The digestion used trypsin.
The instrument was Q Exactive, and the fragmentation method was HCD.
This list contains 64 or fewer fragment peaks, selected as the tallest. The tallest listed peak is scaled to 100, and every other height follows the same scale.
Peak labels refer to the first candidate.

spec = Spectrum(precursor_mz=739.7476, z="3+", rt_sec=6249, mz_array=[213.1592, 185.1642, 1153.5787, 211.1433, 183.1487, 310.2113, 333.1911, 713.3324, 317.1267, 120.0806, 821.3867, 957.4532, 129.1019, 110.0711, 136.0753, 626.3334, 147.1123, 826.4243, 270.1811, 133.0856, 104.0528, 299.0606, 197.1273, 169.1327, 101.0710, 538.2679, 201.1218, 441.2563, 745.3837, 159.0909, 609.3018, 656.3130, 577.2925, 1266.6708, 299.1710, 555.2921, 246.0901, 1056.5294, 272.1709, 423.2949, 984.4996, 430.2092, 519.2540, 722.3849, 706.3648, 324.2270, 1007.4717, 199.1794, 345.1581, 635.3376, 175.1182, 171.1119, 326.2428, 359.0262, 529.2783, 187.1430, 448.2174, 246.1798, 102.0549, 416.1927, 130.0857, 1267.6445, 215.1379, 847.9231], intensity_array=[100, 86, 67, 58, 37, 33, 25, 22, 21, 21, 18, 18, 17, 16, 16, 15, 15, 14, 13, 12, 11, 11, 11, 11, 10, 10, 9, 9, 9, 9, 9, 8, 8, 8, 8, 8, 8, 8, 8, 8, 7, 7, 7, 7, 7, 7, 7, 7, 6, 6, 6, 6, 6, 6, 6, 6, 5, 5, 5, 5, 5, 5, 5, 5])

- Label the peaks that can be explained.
  147.1123 y1, 333.1911 y2, 448.2174 y3, 519.2540 y4, 656.3130 y5, 713.3324 y6, 826.4243 y7, 957.4532 y8, 1056.5294 y9, 1153.5787 y10, 577.2925 y10++, 1266.6708 y11, 213.1592 b2, 326.2428 b3, 423.2949 b4, 129.1019 y1-H2O, 130.0857 y1-NH3, 430.2092 y3-H2O, 185.1642 a2, 169.1327 internal PV-CO, 171.1119 internal LG, 183.1487 internal LP-CO, 197.1273 internal PV, 211.1433 internal LP, 246.0901 internal MN, 299.1710 internal NAL, 310.2113 internal VLP, 317.1267 internal MNA, 324.2270 internal LPL, 345.1581 internal VMN, 416.1927 internal VMNA, 555.2921 internal PLVMN, 626.3334 internal PLVMNA, 104.0528 immonium M, 110.0711 immonium H, 159.0909 immonium W

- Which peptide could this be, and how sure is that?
  1. IVLPLVMNALPVMLGHADWK [99%]

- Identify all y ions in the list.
  y1, y2, y3, y4, y5, y6, y7, y8, y9, y10 and y11.

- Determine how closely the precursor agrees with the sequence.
  That is an error of -0.2 ppm, since the calculated m/z is 739.7477.